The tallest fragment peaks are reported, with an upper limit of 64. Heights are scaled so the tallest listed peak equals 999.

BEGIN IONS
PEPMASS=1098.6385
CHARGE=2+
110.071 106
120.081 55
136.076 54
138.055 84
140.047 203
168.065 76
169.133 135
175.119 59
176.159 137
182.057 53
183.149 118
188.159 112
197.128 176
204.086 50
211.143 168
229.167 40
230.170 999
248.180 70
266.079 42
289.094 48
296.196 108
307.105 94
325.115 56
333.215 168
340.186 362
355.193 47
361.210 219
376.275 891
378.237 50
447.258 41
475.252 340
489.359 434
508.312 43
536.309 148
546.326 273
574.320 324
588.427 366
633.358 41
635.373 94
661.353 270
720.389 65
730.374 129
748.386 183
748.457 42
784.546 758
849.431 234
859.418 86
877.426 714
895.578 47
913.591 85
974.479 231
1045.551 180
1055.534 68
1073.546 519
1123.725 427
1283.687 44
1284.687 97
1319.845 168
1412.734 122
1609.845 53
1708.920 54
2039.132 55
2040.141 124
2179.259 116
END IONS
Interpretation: [TMT6plex]-MNVSSEPVPLEPVVIK[TMT6plex] - 0.99
Formula: C94[13C]8H172N20[15N]2O28S
Precursor mass error: -0.8 ppm
Explained intensity: 83%
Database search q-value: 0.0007
Organism: Nematostella vectensis
Order not shown by the fragments: P9-L10, P12-V13
Fragment matches: 376.275 [y1+ +K[TMT6plex]]; 489.359 [y2+ +I]; 588.427 [y3+ +V]; 784.546 [y5+ +PV]; 913.591 [y6+ +E]; 1123.725 [y8+ +PL]; 1319.845 [y10+ +PV]; 361.210 [b1+ +[TMT6plex]-M]; 475.252 [b2+ +N]; 574.320 [b3+ +V]; 661.353 [b4+ +S]; 748.386 [b5+ +S]; 877.426 [b6+ +E]; 974.479 [b7+ +P]; 1073.546 [b8+ +V]; 1283.687 [b10+ +PL]; 1412.734 [b11+ +E]; 895.578 [y6-H2O+]; 730.374 [b5-H2O+]; 859.418 [b6-H2O+]; 1055.534 [b8-H2O+]; 333.215 [a1+]; 447.258 [a2+]; 546.326 [a3+]; 633.358 [a4+]; 720.389 [a5+]; 849.431 [a6+]; 1045.551 [a8+]; 169.133 [internal PV-CO]; 183.149 [internal PL-CO]; 197.128 [internal PV]; 211.143 [internal PL]; 296.196 [internal PVV]; 340.186 [internal PLE]; 536.309 [internal PVPLE]; 635.373 [internal PLEPVV]; 230.170 [intact tag]

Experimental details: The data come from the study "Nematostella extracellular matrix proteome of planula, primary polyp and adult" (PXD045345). Taxon: Nematostella vectensis. The sample: material: decellularized mesoglea (extracellular matrix). The digesting enzyme was trypsin. Data were collected on Q Exactive.